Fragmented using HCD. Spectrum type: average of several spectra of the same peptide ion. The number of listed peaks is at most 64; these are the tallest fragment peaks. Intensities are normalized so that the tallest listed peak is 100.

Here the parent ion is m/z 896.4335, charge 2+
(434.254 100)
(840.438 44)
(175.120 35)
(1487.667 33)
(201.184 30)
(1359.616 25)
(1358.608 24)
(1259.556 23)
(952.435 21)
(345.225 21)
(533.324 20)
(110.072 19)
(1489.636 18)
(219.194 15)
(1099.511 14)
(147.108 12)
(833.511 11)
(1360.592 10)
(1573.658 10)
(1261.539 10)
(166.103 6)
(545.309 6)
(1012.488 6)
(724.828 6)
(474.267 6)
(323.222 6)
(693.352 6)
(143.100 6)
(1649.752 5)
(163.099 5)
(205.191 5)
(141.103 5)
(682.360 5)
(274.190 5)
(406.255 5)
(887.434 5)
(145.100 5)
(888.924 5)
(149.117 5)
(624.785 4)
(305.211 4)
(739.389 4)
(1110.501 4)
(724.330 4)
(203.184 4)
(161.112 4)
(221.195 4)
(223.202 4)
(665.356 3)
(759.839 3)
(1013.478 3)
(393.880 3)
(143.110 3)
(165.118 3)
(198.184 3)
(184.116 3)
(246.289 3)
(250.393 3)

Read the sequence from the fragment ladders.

Converting the precursor at m/z 896.4335 (2+) to neutral mass gives 1790.852 Da.

y ladder, starting at 19.018 for water plus a proton, read from the C-terminus:
y1 175.120: +156.102 = R
y2 274.190: +99.070 = V
y3 345.225: +71.035 = A
y4 474.267: +129.042 = E
y5 545.309: +71.042 = A
y6 682.360: +137.051 = H
y7 739.389: +57.029 = G
y8 840.438: +101.049 = T
y10 1012.488: +172.050 = a gap that may be D + G (this step gives no order)
y11 1099.511: +87.023 = S
y(n) 1259.556: +160.045 = a gap that may be C + G (this step gives no order)
y(n) 1358.608: +99.052 = V
From the last y ion to the whole peptide (MH+): 433.25 = E with the terminal +304.21

b-ion series, N-terminus onward, starting at 1.007 (a proton):
b1 434.254: +433.247 = E with the terminal +304.21
b2 533.324: +99.070 = V
b(n) 693.352: +160.028 = a gap that may be C + G (this step gives no order)
b(n) 952.435: +259.083 = a gap that may be M + Q (this step gives no order)
b(n) 1110.501: +158.066 = a gap that may be A + S, or G + T (this step gives no order)

So far the sequence reads (+304.21)-EV[160.028 Da]S[172.050 Da]TGHAEAVR, with masses in place of the unread parts.

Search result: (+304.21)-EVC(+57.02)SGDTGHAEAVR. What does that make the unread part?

160.028 Da is C(+57.02), whose residues add up to 160.031.
172.050 Da is GD, whose residues add up to 172.048.
The whole peptide comes to 1790.852 Da, against 1790.852 measured.

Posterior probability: 0.99
Ion assignments: 110.072 imm H, 175.120 y1+, 274.190 y2+, 305.211 whole tag, 345.225 y3+, 406.255 a1+, 434.254 b1+, 474.267 y4+, 533.324 b2+, 545.309 y5+, 665.356 a3+, 682.360 y6+, 693.352 b3+, 724.330 b11++, 724.828 b11++ iso1, 739.389 y7+, 759.839 b12++, 840.438 y8+, 887.434 precursor-H2O++, 952.435 b6+, 1012.488 y10+, 1013.478 y10+ iso1, 1099.511 y11+, 1110.501 b8+, 1259.556 y12+, 1358.608 y13+, 1359.616 y13+ iso1